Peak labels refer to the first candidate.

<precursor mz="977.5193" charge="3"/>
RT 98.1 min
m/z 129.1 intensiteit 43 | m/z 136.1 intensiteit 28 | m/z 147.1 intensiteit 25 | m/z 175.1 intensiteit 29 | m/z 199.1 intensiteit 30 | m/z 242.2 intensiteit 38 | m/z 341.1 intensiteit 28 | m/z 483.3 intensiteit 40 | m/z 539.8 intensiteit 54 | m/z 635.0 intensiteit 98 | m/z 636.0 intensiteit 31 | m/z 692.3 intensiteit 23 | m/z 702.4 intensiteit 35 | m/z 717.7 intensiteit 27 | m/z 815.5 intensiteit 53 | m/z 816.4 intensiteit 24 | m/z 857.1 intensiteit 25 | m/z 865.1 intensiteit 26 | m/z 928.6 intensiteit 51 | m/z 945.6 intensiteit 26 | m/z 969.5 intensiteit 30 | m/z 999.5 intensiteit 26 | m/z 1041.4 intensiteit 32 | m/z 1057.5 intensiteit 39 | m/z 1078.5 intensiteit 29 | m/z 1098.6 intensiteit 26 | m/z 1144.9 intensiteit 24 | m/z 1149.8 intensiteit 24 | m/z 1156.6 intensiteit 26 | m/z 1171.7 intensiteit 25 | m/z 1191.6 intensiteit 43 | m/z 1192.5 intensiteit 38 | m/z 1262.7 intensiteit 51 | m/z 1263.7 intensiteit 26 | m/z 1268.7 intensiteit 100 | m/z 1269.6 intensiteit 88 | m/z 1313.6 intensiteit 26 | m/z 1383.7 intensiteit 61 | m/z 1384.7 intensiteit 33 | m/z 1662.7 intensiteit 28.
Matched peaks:
- 129.1: y1-H2O+
- 136.1: imm. Y
- 147.1: y1+
- 242.2: b2+
- 483.3: y5-H2O+ or b7++
- 539.8: b8++
- 635.0: y12++
- 692.3: y13++
- 702.4: y7+
- 717.7: b12++
- 815.5: y8+
- 816.4: y8+ iso1
- 928.6: y9+
- 1057.5: y10+
- 1078.5: b8+
- 1171.7: y11+
- 1191.6: b9+
- 1192.5: b9+ iso1
- 1262.7: b10+
- 1263.7: b10+ iso1
- 1268.7: y12+
- 1269.6: y12+ iso1
- 1383.7: y13+
- 1384.7: y13+ iso1
- 1662.7: b14+
Sequence: LQQYREM(ox)LIADGIDPNELLNSLAAVK (confident, 99%)
Modified residues: oxidation on M7; Chemical formula: C128H212N34O42S; Precursor error: +4.8 ppm; Matched intensity: 73%; Backbone bonds with an ion: 13 of 25; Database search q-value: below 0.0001; Order not fixed by the main ion series: L1-Q2, Q3-L8, D11-G12, N20-V25

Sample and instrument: The protein sample was treated with trypsin for digestion. Acquired on Orbitrap Fusion with HCD. Low-resolution MS/MS; allow 0.5 m/z on fragment masses.